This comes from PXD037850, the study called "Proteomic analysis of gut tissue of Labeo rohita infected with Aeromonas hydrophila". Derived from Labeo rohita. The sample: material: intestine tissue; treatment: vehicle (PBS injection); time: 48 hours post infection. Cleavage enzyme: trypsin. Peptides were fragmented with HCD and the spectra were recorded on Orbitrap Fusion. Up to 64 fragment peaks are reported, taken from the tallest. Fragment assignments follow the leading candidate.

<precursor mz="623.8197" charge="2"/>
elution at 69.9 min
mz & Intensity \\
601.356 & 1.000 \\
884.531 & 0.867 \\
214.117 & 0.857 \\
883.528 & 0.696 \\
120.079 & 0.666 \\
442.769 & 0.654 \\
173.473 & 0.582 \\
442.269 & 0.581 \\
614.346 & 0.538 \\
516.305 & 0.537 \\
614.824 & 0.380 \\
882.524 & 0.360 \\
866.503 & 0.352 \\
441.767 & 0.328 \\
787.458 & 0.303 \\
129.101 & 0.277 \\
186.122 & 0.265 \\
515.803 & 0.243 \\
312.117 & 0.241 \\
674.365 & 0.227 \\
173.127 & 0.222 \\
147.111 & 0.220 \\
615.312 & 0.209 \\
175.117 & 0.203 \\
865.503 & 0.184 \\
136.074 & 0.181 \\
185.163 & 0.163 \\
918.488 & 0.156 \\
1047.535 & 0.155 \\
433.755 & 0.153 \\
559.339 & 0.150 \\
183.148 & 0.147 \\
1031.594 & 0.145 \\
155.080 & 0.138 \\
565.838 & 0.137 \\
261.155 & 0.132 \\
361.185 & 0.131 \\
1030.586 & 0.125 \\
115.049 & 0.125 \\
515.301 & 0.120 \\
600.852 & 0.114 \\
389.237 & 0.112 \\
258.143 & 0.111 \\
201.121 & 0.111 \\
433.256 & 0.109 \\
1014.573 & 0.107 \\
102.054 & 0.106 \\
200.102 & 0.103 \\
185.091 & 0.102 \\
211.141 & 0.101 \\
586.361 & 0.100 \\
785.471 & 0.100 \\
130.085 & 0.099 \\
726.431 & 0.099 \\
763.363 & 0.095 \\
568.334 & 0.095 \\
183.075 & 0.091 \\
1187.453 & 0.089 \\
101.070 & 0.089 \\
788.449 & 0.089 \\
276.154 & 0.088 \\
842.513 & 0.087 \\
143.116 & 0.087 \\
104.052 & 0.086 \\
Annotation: y1+ +K at 147.111 | y2+ +E at 276.154 | y3+ +L at 389.237 | y5+ +GL at 559.339 | y6+ +D at 674.365 | y7+ +L at 787.458 | y8+ +M at 918.488 | y9+ +E at 1047.535 | b2+ +QA at 200.102 | y1-H2O+ at 129.101 | y1-NH3+ at 130.085 | y2-H2O+ at 258.143 | b2-NH3+ at 183.075 | b3-NH3+ at 312.117 | a1+ at 101.070 | parent-NH3++ at 615.312 | immonium E at 102.054 | immonium M at 104.052
Interpretation: QAEMLDGLLEK (prob. 99%)
Modifications: none | Formula: C53H91N13O19S | Monoisotopic mass: 1245.6275 Da | Precursor error: -2.1 ppm | Matched intensity: 18% | Protein match: Adenylate kinase 2, mitochondrial (AK2, A0A498LIT6) | Position in protein: 109-119 | Precursor neutral mass: 1245.625 Da